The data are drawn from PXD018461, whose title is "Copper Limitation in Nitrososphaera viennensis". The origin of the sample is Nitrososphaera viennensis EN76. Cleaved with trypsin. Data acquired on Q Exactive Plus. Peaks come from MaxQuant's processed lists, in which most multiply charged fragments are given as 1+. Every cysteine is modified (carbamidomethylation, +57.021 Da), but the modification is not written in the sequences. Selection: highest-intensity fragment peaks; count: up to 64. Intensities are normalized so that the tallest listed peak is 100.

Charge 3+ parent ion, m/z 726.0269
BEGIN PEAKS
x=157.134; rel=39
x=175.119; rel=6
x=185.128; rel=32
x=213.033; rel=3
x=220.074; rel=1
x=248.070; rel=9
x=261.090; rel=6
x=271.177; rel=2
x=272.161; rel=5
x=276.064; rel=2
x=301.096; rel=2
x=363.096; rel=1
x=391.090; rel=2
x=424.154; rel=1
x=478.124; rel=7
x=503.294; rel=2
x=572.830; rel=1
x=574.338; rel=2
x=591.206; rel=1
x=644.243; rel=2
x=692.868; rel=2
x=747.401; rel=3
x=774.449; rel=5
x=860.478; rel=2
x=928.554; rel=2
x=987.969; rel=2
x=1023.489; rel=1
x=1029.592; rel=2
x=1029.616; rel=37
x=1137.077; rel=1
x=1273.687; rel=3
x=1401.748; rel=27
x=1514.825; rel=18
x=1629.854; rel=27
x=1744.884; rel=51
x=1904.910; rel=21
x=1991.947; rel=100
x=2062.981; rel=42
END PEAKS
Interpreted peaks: {"y17+": 1991.95, "y15+": 1744.88, "y18+": 2062.98, "a2+": 157.13, "y9+": 1029.62, "b2+": 185.13, "y14+": 1629.85, "y12+": 1401.75, "y16+": 1904.91, "y13+": 1514.83, "int(SC)": 248.07, "int(SCDD)": 478.12, "y1+": 175.12, "b3+": 272.16, "y7+": 774.45, "y11+": 1273.69, "y12-NH3++": 692.87, "y5+": 574.34, "y17-NH3++": 987.97, "y2-NH3+": 271.18, "int(CD)": 276.06, "int(CDD)": 391.09, "y4+": 503.29, "y18-NH3++": 1023.49, "y10++": 572.83, "int(SC-CO)": 220.07, "int(SCD)": 363.10}
Suggested sequence: IASCDDIQEDVRSLASQLR - 0.99
Formula: C88H150N28O34S
Monoisotopic mass: 2175.0590 Da
Precursor mass error: -0.1 ppm
Bonds covered: 14 of 18
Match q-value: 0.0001
Protein match: Putative CPISPR-associated protein Cas7 (cas7-1, A0A060HS64)
Species: Nitrososphaera viennensis
Measured neutral mass: 2175.059 Da